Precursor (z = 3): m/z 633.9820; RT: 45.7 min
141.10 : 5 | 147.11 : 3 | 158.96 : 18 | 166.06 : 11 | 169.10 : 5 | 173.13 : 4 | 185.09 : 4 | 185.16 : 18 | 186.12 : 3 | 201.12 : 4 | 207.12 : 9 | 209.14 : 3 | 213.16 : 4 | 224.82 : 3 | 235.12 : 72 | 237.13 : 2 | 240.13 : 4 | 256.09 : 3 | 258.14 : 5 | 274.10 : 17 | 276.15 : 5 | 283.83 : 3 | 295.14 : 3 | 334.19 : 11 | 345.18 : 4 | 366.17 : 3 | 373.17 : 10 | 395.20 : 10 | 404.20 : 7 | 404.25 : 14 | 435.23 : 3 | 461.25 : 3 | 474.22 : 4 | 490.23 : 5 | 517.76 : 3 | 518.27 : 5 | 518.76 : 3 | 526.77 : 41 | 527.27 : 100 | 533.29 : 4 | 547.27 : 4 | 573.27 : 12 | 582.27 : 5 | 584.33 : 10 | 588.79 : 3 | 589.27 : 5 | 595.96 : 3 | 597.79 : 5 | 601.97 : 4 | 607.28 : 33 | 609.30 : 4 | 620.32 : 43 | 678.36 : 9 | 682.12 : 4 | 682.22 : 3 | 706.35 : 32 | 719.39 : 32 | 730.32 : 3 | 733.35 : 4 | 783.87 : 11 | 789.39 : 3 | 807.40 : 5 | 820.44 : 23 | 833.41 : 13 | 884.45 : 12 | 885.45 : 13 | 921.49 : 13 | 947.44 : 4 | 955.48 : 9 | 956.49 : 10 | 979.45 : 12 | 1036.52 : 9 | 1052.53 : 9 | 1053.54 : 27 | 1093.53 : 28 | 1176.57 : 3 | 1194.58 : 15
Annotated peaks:
147.11 → y1 +K
276.15 → y2 +E
404.25 → y3 +K
533.29 → y4 +E
620.32 → y5 +S
719.39 → y6 +V
820.44 → y7 +T
921.49 → y8 +T
461.25 → y8^2
1036.52 → y9 +D
518.76 → y9^2
1093.53 → y10 +G
547.27 → y10^2
1194.58 → y11 +T
597.79 → y11^2
733.35 → y14^2 +GDV
783.87 → y15^2 +T
833.41 → y16^2 +V
235.12 → b2 +PH
334.19 → b3 +V
435.23 → b4 +T
607.28 → b6 +GD
706.35 → b7 +V
807.40 → b8 +T
404.20 → b8^2
979.45 → b10 +GD
490.23 → b10^2
258.14 → y2-18
1176.57 → y11-18
588.79 → y11-18^2
589.27 → b6-18
295.14 → b6-18^2
789.39 → b8-18
395.20 → b8-18^2
582.27 → b12-18^2
207.12 → a2
678.36 → a7
173.13 → int(VT-28)
201.12 → int(VT)
209.14 → int(HV-28)
237.13 → int(HV)
256.09 → int(TGD-18)
274.10 → int(TGD)
345.18 → int(SEK)
373.17 → int(VTGD)
Match: PHVTGDVTGDTTVSEKEK (confident)
Elemental formula: C79H130N22O32
Mass error: +1.1 ppm
Cleavages seen: 15 of 17
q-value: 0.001
Residues whose order the peaks leave open: P1-H2, G5-D6

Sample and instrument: Organism(s): Arabidopsis thaliana. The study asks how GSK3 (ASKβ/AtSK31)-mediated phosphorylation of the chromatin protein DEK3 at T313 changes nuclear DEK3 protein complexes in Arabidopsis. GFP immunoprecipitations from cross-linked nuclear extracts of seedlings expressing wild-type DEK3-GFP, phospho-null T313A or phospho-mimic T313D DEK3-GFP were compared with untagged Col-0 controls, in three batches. The sample: material: seedling nuclei; time: 10 days old; genotype: DEK3 T313D-GFP (phospho-mimic); treatment: GFP immunoprecipitation; extract: anti-GFP pull-down of cross-linked nuclear extract. Digestion enzyme: trypsin. Acquisition details: instrument Q Exactive, fragmentation HCD.